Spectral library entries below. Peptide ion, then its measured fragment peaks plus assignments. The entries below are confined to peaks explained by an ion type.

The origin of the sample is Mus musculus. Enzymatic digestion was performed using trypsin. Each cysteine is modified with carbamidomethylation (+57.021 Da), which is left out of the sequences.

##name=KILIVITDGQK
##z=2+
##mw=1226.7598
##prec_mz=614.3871
| ProductMz | Relative intensity % | label |
| --- | --- | --- |
| 101.108 | 7 | a1 |
| 129.102 | 100 | y1-18 |
| 130.086 | 14 | y1-17 |
| 147.113 | 29 | y1 |
| 214.191 | 5 | a2 |
| 224.174 | 5 | b2-18 |
| 225.159 | 4 | b2-17 |
| 242.185 | 6 | b2 |
| 258.144 | 3 | y2-17 |
| 326.244 | 6 | int LIV |
| 327.275 | 4 | a3 |
| 332.192 | 15 | y3 |
| 337.259 | 5 | b3-18 |
| 355.271 | 7 | b3 |
| 440.359 | 6 | a4 |
| 447.219 | 5 | y4 |
| 468.354 | 6 | b4 |
| 548.266 | 14 | y5 |
| 661.351 | 15 | y6 |
| 760.419 | 33 | y7 |
| 873.505 | 23 | y8 |
| 986.587 | 46 | y9 |
| 1099.680 | 14 | y10 |
Conf.: almost certain

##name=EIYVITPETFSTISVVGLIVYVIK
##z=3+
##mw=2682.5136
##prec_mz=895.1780
| ProductMz | Relative intensity % | label |
| --- | --- | --- |
| 120.081 | 100 | Imm-F |
| 129.102 | 18 | y1-18 |
| 136.076 | 80 | Imm-Y |
| 143.118 | 22 | int GL-28 |
| 147.113 | 27 | y1 |
| 171.113 | 21 | int GL |
| 215.139 | 66 | a2 |
| 227.102 | 16 | int PE |
| 235.144 | 25 | int YV-28 |
| 243.133 | 57 | b2 |
| 260.197 | 22 | y2 |
| 263.139 | 28 | int YV |
| 284.197 | 25 | int GLI |
| 310.140 | 13 | int TPE-18 |
| 328.151 | 23 | int TPE |
| 359.267 | 17 | y3 |
| 376.221 | 22 | int IYV |
| 383.265 | 16 | int VGLI |
| 388.185 | 43 | b3-18 |
| 406.196 | 83 | b3 |
| 477.268 | 24 | a4 |
| 487.256 | 37 | b4-18 |
| 505.265 | 81 | b4 |
| 522.330 | 50 | y4 |
| 618.346 | 45 | b5 |
| 621.401 | 28 | y5 |
| 719.394 | 30 | b6 |
| 734.479 | 27 | y6 |
| 847.562 | 22 | y7 |
| 904.588 | 96 | y8 |
| 1003.652 | 93 | y9 |
| 1102.722 | 20 | y10 |
| 1189.754 | 73 | y11 |
Conf.: almost certain

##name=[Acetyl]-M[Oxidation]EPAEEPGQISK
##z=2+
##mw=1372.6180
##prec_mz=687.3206
| ProductMz | Relative intensity % | label |
| --- | --- | --- |
| 101.071 | 10 | Imm-Q |
| 102.055 | 6 | Imm-E |
| 129.102 | 29 | y1-18 |
| 130.086 | 9 | y1-17 |
| 141.102 | 13 | int PA-28 |
| 147.113 | 19 | y1 |
| 162.058 | 8 | a1 |
| 169.097 | 19 | int PA |
| 190.053 | 91 | b1 |
| 201.087 | 18 | int AE |
| 209.091 | 6 | int EP-18 |
| 227.102 | 6 | int EP |
| 234.145 | 24 | y2 |
| 255.097 | 18 | b2-64 |
| 283.140 | 22 | int PGQ |
| 298.142 | 19 | int EPA |
| 319.097 | 11 | b2 |
| 330.128 | 6 | int AEE |
| 347.227 | 12 | y3 |
| 396.225 | 12 | int PGQI |
| 427.181 | 23 | int EPAE |
| 528.272 | 42 | y10(2+) |
| 532.312 | 7 | y5 |
| 629.362 | 100 | y6 |
| 740.393 | 13 | y7-18 |
| 758.405 | 18 | y7 |
| 869.437 | 6 | y8-18 |
| 887.445 | 22 | y8 |
| 958.481 | 19 | y9 |
| 1055.535 | 42 | y10 |
| 1184.578 | 10 | y11 |
Conf.: highly likely

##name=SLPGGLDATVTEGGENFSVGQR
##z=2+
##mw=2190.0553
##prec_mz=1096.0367
| ProductMz | Relative intensity % | label |
| --- | --- | --- |
| 155.081 | 6 | int PG |
| 173.128 | 13 | a2 |
| 175.119 | 12 | y1 |
| 201.123 | 6 | b2 |
| 212.103 | 12 | int PGG |
| 303.177 | 3 | y2 |
| 325.187 | 19 | int LPGG |
| 343.164 | 3 | int GGLD |
| 360.199 | 24 | y3 |
| 394.208 | 19 | b5-18 |
| 412.219 | 4 | b5 |
| 440.214 | 52 | int PGGLD |
| 459.269 | 6 | y4 |
| 507.292 | 5 | b6-18 |
| 511.252 | 14 | int PGGLDA |
| 525.299 | 3 | b6 |
| 546.298 | 16 | y5 |
| 622.315 | 3 | b7-18 |
| 683.370 | 5 | a8 |
| 711.367 | 11 | b8 |
| 794.403 | 11 | b9-18 |
| 807.408 | 10 | y7 |
| 812.411 | 6 | b9 |
| 893.471 | 4 | b10-18 |
| 936.446 | 6 | y8 |
| 986.972 | 23 | y20-18(2+) |
| 993.471 | 11 | y9 |
| 995.976 | 100 | y20(2+) |
| 1050.497 | 53 | y10 |
| 1179.540 | 28 | y11 |
| 1263.562 | 3 | y12-17 |
| 1280.586 | 86 | y12 |
| 1379.653 | 38 | y13 |
| 1462.693 | 3 | y14-18 |
| 1480.702 | 35 | y14 |
| 1551.741 | 21 | y15 |
| 1666.762 | 20 | y16 |
| 1779.867 | 3 | y17 |
| 1836.881 | 3 | y18 |
| 1893.898 | 4 | y19 |
Conf.: almost certain